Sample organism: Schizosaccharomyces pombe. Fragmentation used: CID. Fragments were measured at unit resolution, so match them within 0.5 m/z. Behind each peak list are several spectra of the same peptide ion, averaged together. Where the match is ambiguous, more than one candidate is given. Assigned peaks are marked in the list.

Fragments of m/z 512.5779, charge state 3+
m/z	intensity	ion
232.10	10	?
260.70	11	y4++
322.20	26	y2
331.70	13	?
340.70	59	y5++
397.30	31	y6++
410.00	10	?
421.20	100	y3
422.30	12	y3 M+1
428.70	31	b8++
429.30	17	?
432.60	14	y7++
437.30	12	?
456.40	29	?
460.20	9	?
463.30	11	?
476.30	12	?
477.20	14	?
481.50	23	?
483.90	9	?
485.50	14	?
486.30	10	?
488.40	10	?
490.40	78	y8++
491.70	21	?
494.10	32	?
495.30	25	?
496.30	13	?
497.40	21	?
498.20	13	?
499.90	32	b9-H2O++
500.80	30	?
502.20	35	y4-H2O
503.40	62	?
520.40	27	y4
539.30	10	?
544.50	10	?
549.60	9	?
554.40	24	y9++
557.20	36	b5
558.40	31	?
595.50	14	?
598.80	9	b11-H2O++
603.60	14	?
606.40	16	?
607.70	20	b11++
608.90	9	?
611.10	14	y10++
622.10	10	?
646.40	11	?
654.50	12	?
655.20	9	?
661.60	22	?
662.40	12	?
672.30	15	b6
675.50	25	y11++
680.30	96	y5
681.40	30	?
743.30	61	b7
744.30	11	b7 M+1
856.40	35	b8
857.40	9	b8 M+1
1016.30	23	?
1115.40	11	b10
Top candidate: ADELQDALC[Carbamidomethyl]VVM[Oxidation]R
Confidence: 0.99
Modified residues: carbamidomethylation on C9 and oxidation on M12; Molecular formula: C62H106N18O23S2; Source protein: Phospho-2-dehydro-3-deoxyheptonate aldolase, tyrosine-inhibited (aro4, Q9UT09); Protein's organism: Schizosaccharomyces pombe; Order not shown by the fragments: A1-D2, M12-R13